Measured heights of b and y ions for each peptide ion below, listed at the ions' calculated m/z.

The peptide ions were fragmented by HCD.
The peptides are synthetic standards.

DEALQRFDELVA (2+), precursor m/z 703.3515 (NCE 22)
189.123 <25> = y2
245.077 <6> = b2
302.207 <2> = y3
316.114 <7> = b3
429.198 <3> = b4
431.250 <1> = y4
488.230 <1> = b8 2+
552.751 <44> = b9 2+
557.257 <1> = b5
609.293 <100> = b10 2+
658.828 <37> = b11 2+
693.345 <1> = y6
713.358 <3> = b6
849.446 <2> = y7
860.426 <3> = b7
975.453 <3> = b8
977.505 <4> = y8
1090.589 <2> = y9
1104.496 <31> = b9
1161.626 <1> = y10
1217.580 <62> = b10

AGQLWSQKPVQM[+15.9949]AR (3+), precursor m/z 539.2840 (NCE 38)
129.066 <35> = b2
175.119 <11> = y1
246.156 <4> = y2
257.124 <58> = b3
261.129 <1> = y4 2+
359.189 <10> = y6 2+
370.208 <6> = b4
393.191 <5> = y3
423.237 <13> = y7 2+
487.266 <2> = y8 2+
521.250 <12> = y4
530.782 <15> = y9 2+
620.318 <8> = y5
623.822 <12> = y10 2+
680.364 <4> = y11 2+
717.371 <100> = y6
772.904 <1> = y13 2+
845.466 <13> = y7
973.525 <3> = y8
1060.557 <6> = y9
1246.636 <1> = y10

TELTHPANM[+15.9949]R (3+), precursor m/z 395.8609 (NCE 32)
175.119 <16> = y1
231.098 <21> = b2
302.647 <22> = y5 2+
340.174 <1> = b6 2+
344.182 <2> = b3
371.177 <36> = y6 2+
421.701 <10> = y7 2+
436.197 <5> = y3
445.229 <2> = b4
478.243 <17> = y8 2+
507.234 <9> = y4
542.764 <10> = y9 2+
604.287 <100> = y5
741.346 <5> = y6
842.394 <5> = y7

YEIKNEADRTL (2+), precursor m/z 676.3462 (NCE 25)
293.113 <58> = b2
389.251 <15> = y3
406.197 <14> = b3
473.751 <19> = y8 2+
530.293 <100> = y9 2+
575.315 <16> = y5
610.799 <17> = b10 2+
648.335 <12> = b5
704.357 <17> = y6
818.400 <73> = y7
946.495 <35> = y8
1059.579 <13> = y9